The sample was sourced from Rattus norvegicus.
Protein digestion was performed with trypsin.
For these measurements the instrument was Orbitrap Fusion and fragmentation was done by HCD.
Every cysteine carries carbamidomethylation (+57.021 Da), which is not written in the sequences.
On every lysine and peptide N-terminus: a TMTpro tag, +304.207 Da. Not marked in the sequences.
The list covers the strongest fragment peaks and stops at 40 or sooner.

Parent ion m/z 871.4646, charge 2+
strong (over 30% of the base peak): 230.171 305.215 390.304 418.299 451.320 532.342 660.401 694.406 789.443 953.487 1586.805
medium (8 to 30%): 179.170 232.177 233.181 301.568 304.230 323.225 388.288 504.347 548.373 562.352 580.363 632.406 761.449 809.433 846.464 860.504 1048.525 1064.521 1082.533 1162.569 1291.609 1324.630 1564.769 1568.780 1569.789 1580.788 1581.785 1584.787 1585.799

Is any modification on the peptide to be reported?
No modifications to list.

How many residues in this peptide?
The peptide has 10 residues.

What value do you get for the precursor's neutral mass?
The m/z less the proton mass (1.00728), all multiplied by 2, is 1740.915 Da.

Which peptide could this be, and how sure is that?
INQEGSDNEK
Posterior probability: 99%

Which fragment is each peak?
305.215,intact tag
418.299,b1+
390.304,a1+
451.320,y1+
694.406,y3+
532.342,b2+
953.487,y6+
789.443,b4+
660.401,b3+
1048.525,b7+
580.363,y2+
809.433,y4+
1324.630,y9+
761.449,a4+
632.406,a3+
1082.533,y7+
1162.569,b8+
1064.521,y7-H2O+
504.347,a2+
846.464,b5+
1291.609,b9+
562.352,y2-H2O+

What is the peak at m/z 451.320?
Ion y1+ is the peak at m/z 451.320: the last residue (K), charge 1+.